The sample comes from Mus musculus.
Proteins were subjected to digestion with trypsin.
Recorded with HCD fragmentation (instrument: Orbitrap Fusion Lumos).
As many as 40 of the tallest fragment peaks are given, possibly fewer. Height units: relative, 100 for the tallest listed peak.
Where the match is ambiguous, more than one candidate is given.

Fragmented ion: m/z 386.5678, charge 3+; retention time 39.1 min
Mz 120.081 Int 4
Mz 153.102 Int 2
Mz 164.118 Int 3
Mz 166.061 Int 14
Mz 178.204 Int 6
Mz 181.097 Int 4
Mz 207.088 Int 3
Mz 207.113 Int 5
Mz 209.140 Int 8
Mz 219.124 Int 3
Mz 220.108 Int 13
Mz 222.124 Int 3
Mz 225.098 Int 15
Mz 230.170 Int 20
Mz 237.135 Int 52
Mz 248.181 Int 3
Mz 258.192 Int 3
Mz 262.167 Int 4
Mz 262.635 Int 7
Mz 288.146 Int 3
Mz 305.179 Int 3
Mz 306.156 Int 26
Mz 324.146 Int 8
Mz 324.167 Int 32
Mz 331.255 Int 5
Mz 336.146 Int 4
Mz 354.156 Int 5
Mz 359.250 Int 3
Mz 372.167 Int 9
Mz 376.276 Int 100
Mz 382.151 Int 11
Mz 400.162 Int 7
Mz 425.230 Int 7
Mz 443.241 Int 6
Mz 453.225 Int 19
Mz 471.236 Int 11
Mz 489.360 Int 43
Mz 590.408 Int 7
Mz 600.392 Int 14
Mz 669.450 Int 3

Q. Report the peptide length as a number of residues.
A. A total of 8 residues.

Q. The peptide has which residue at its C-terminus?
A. K, lysine.

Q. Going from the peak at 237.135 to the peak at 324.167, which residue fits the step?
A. That is a gap of 87.032, so it matches serine (S) (residue mass 87.032).

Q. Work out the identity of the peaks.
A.
376.276	y1
237.135	b2
489.360	y2
324.167	b3
306.156	b3-H2O
230.170	intact tag
453.225	b4-H2O
225.098	internal-HS
471.236	b4
372.167	internal-HSF
209.140	a2
590.408	y3
443.241	a4
354.156	internal-HSF-H2O
120.081	imm F
359.250	y1-NH3
207.088	internal-HS-H2O
219.124	b2-H2O
669.450	y4-H2O

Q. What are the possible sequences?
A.
1) VHSFPTLK(tmt) (prob. 99%)

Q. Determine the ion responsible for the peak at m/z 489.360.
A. The ion observed at m/z 489.360 is y2. It represents the last 2 residues (LK), charge 1+.

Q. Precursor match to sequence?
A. theoretical_mz=386.5675; error=+0.7 ppm.

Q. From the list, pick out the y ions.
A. y1, y2 and y3.

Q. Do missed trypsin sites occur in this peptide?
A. There are none.